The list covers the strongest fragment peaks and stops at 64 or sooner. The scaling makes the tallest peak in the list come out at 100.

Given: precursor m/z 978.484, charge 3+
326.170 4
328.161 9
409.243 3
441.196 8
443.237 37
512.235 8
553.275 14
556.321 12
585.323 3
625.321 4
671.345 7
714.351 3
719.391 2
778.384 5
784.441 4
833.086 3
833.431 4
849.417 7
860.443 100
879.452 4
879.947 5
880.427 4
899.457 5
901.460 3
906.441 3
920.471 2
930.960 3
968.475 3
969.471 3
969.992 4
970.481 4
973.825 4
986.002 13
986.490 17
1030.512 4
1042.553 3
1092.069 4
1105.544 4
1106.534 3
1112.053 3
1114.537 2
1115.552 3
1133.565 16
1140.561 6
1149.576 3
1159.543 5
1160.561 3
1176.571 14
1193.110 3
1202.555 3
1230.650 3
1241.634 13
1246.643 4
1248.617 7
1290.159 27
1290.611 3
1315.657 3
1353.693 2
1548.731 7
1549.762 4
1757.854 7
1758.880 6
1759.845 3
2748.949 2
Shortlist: {"AQQPQPQAANAAPLDDALFSDLDLPGNR": 0.99}
Modified residues: none; Elemental formula: C126H197N37O44; Protein: MJ0042 family finger-like domain protein (MXAN_5723, Q1D0G2); Position in protein: 260-287; Taxon: Myxococcus xanthus; Residues whose order the peaks leave open: A1-Q3, P4-Q5, P6-Q7, N10-A11, P13-A17, P25-R28
Peak identities:
ion	m/z
y4	443.237
y9	986.490
y10	1133.565
b5	553.275
b12	1176.571
y5	556.321
b3	328.161
internal PLDDA	512.235
internal PLDD	441.196
y6	671.345
y16	1757.854
b8	849.417
b7	778.384
y16^2+i	879.947
y8	899.457
b12-NH3	1159.543
internal PLDDAL	625.321
y7	784.441
y11	1246.643
internal PLD	326.170
y16^2	879.452
b11	1105.544
y17-NH3^2	906.441
y9-NH3	969.471
y9-H2O	968.475
y10-H2O	1115.552
b9	920.471

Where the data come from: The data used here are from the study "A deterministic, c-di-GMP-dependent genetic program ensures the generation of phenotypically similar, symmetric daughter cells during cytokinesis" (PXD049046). Taxonomy: Myxococcus xanthus. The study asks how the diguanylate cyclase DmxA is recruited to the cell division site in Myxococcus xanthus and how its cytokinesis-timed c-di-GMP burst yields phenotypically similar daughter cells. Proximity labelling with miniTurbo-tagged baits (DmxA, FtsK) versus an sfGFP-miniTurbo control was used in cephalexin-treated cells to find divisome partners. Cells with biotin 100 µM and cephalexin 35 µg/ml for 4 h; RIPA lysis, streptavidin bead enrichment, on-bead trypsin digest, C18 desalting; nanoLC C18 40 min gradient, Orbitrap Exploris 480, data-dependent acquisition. Conditions of this sample: material: cells; treatment: biotin 100 µM and cephalexin 35 µg/ml; time: 4 h; medium: 1% CTT liquid medium; extract: streptavidin enrichment of biotinylated proteins, on-bead tryptic digest. The protease used was trypsin. Setup: Orbitrap Exploris 480, HCD.